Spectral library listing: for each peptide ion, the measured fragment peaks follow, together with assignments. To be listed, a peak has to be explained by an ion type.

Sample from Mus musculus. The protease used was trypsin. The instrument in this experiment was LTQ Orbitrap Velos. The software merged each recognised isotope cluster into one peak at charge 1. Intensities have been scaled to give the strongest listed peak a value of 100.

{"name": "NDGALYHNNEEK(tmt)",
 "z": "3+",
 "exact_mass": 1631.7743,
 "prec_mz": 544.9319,
 "peakList": [[102.055,21.7,"immonium E"],[110.071,55.2,"immonium H"],[173.057,5.4,"int(DG)"],[202.083,40.8,"a2"],[212.067,7.5,"b2-H2O"],[213.051,12.2,"b2-NH3"],[230.077,71.9,"b2"],[230.170,19.6,"intact tag"],[242.150,14.9,"int(GAL)"],[244.093,11.6,"int(NE)"],[252.108,14.8,"int(HN)"],[270.072,13.1,"b3-NH3"],[273.134,8.3,"int(YH-CO)"],[287.099,25.5,"b3"],[301.130,26.4,"int(YH)"],[358.136,8.5,"b4"],[376.276,65.1,"y1"],[414.216,10.2,"int(LYH)"],[487.307,7.7,"y2-H2O"],[491.251,7.0,"y6-H2O++"],[505.319,58.6,"y2"],[572.787,6.8,"y7-H2O++"],[616.355,5.8,"y3-H2O"],[634.361,29.2,"y3"],[731.384,5.4,"y4-NH3"],[748.405,44.8,"y4"],[751.360,7.2,"y11-NH3++"],[845.424,18.1,"y5-NH3"],[862.448,94.7,"y5"],[982.482,11.1,"y6-NH3"],[999.508,100.0,"y6"],[1145.542,16.7,"y7-NH3"],[1162.571,35.9,"y7"],[1258.634,9.7,"y8-NH3"],[1275.653,21.3,"y8"],[1346.696,14.8,"y9"],[1386.685,10.4,"y10-NH3"],[1403.713,40.7,"y10"],[1518.740,14.8,"y11"]]}
How sure: 0.99

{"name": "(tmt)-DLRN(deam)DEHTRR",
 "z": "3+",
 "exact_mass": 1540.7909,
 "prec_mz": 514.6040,
 "peakList": [[112.088,2.7,"immonium R-NH3"],[157.110,5.5,"y1-H2O"],[175.121,37.7,"y1"],[285.171,2.3,"y4++"],[345.201,25.4,"b1"],[398.693,3.3,"y6-NH3++"],[413.718,3.3,"b5-H2O++"],[422.727,14.5,"b5++"],[455.717,2.5,"y7-H2O++"],[590.308,6.2,"y9-H2O++"],[590.803,5.2,"y9-NH3++"],[614.390,11.3,"b3"],[675.350,5.9,"b9-H2O++"],[698.377,15.0,"y5"],[729.418,50.1,"b4"],[795.395,2.8,"y6-H2O"],[796.381,8.5,"y6-NH3"],[813.406,33.1,"y6"],[844.447,2.4,"b5"],[928.436,14.0,"y7"],[973.493,2.7,"b6"],[1197.622,6.7,"y9"],[1350.680,4.0,"b9-NH3"],[1367.698,14.4,"b9"],[1541.815,100.0,"prec"]]}
How sure: 0.99

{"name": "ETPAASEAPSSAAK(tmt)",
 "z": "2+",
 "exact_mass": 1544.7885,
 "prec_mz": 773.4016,
 "peakList": [[141.103,15.5,"int(PA-CO)"],[159.077,2.5,"int(AS)"],[169.098,30.2,"int(PA)"],[185.093,5.2,"int(PS)"],[199.109,1.6,"int(TP)"],[201.088,1.5,"int(EA)"],[203.103,3.7,"a2"],[213.088,4.6,"b2-H2O"],[217.083,2.6,"int(SE)"],[230.171,13.4,"intact tag"],[231.098,4.3,"b2"],[240.135,28.3,"int(PAA)"],[270.109,4.6,"int(ASE-H2O)"],[270.145,2.5,"int(TPA)"],[288.120,6.6,"int(ASE)"],[310.141,13.4,"b3-H2O"],[327.168,10.7,"int(PAAS)"],[343.161,1.7,"int(APSS)"],[359.158,3.5,"int(AASE)"],[376.277,18.7,"y1"],[381.178,10.6,"b4-H2O"],[385.173,1.7,"int(SEAP)"],[399.186,2.6,"b4"],[430.758,1.4,"y7++"],[447.315,17.4,"y2"],[452.215,5.5,"b5-H2O"],[456.210,10.4,"int(PAASE)"],[470.227,2.4,"b5"],[518.352,10.1,"y3"],[527.247,5.8,"int(PAASEA)"],[539.248,2.3,"b6-H2O"],[605.384,11.9,"y4"],[668.294,1.1,"b7-H2O"],[692.416,12.0,"y5"],[771.460,3.5,"y6-H2O"],[789.470,100.0,"y6"],[860.507,26.7,"y7"],[971.545,1.4,"y8-H2O"],[989.550,8.4,"y8"],[1058.570,1.4,"y9-H2O"],[1076.582,18.0,"y9"],[1147.620,8.3,"y10"],[1218.657,2.0,"y11"],[1315.703,1.3,"y12"]]}
How sure: 0.99